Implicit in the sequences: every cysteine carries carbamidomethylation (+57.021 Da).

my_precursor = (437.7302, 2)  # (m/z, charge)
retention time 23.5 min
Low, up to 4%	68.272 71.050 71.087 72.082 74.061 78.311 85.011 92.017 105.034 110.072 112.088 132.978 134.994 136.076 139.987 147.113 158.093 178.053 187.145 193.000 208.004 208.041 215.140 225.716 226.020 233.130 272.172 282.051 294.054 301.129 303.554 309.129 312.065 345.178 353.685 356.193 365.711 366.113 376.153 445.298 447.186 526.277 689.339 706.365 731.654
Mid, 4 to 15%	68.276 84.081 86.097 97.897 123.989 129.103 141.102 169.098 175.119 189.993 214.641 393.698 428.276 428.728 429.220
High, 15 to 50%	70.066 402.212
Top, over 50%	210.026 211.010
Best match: APYDRPR
How sure: 0.98
Precursor mass error: +0.2 ppm; Explained intensity: 28%; Backbone bonds with an ion: 5 of 6; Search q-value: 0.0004; Neutral mass: 873.446 Da; Residues whose order the peaks leave open: Y3-D4
Peak annotations: 402.212 [y6++] | 70.066 [P immonium] | 393.698 [y6-NH3++] | 428.276 [y3] | 141.102 [a2] | 175.119 [y1] | 169.098 [b2] | 428.728 [precursor-H2O++] | 429.220 [precursor-NH3++] | 272.172 [y2] | 112.088 [R-NH3 immonium] | 353.685 [y5++] | 447.186 [b4] | 136.076 [Y immonium] | 526.277 [y4-NH3] | 376.153 [internal-PYD] | 706.365 [y5] | 689.339 [y5-NH3] | 158.093 [y1-NH3]

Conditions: The sample derives from Arabidopsis thaliana. Digestion enzyme: trypsin. MS instrument: Q Exactive.